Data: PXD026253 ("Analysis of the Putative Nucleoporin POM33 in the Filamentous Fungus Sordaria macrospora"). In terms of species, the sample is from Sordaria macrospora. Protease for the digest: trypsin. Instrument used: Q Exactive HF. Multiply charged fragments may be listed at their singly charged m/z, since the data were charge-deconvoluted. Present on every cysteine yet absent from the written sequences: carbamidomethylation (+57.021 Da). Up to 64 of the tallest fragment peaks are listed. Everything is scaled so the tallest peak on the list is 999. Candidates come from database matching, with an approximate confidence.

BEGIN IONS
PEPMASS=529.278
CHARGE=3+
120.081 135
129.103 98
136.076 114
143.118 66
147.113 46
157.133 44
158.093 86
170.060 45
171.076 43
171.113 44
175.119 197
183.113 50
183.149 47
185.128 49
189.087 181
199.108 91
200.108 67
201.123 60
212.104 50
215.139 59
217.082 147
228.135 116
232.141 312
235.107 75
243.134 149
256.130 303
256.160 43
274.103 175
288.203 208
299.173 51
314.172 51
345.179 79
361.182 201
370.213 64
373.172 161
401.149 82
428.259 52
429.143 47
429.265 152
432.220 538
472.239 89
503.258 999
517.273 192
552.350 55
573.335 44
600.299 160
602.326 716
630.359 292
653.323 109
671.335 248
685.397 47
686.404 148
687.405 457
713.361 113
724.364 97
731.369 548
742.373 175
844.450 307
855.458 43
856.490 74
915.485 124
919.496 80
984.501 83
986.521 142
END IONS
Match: SEGVVQAALEVAAEGR - 0.99
Bond coverage: 14 of 15
Species: Sordaria macrospora
Neutral mass: 1584.812 Da
Order not shown by the fragments: S1-E2
Peak assignments: 143.118 is int VA-CO, 157.133 is int AL-CO, 158.093 is y1-NH3, 171.113 is int VA, 175.119 is y1, 185.128 is int AL, 189.087 is a2, 215.139 is int LE-CO, 217.082 is b2, 228.135 is int VQ, 232.141 is y2, 243.134 is int LE, 274.103 is b3, 299.173 is int VQA, 314.172 is int ALE, 345.179 is a4, 361.182 is y3, 373.172 is b4, 432.220 is y4, 472.239 is b5, 503.258 is y5, 600.299 is b6, 602.326 is y6, 653.323 is b7-H2O, 671.335 is b7, 713.361 is y7-H2O, 724.364 is b8-H2O, 731.369 is y7, 742.373 is b8, 844.450 is y8, 855.458 is b9, 915.485 is y9, 984.501 is b10, 986.521 is y10